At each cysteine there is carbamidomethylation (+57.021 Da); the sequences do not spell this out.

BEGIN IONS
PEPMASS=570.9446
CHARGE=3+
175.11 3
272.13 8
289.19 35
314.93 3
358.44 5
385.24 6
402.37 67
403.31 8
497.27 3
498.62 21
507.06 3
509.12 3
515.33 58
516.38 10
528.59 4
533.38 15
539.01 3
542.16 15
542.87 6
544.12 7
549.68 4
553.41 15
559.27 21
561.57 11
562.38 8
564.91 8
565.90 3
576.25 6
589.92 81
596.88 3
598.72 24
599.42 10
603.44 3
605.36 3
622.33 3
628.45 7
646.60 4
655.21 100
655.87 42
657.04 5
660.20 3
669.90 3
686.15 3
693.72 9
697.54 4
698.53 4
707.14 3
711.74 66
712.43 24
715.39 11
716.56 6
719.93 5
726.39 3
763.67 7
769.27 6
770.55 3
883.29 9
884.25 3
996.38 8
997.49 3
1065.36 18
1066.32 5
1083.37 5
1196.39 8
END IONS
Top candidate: DPAIY(ph)RSLGSGP(ox)P(ox)LR
Confidence: about even, 40%
Alternatives: RNKS(ph)TESLQANVQR, less likely, 30%; other, less likely, 30%
Precursor neutral mass: 1709.812 Da
Annotated peaks, assuming the first: y_1 at 175.11; y_4-NH3 at 497.27; b_8²⁺ at 498.62; b_10-H2O²⁺ at 561.57; b_11²⁺ at 599.42; b_12²⁺ at 655.87; b_13²⁺ at 712.43; y_7 at 715.39; y_7 isotope at 716.56; b_7 at 883.29; b_7 isotope at 884.25; b_8 at 996.38; b_8 isotope at 997.49

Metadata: Biological source: Homo sapiens. MS/MS acquired on LTQ FT. Fragment m/z values are accurate only to about 0.5.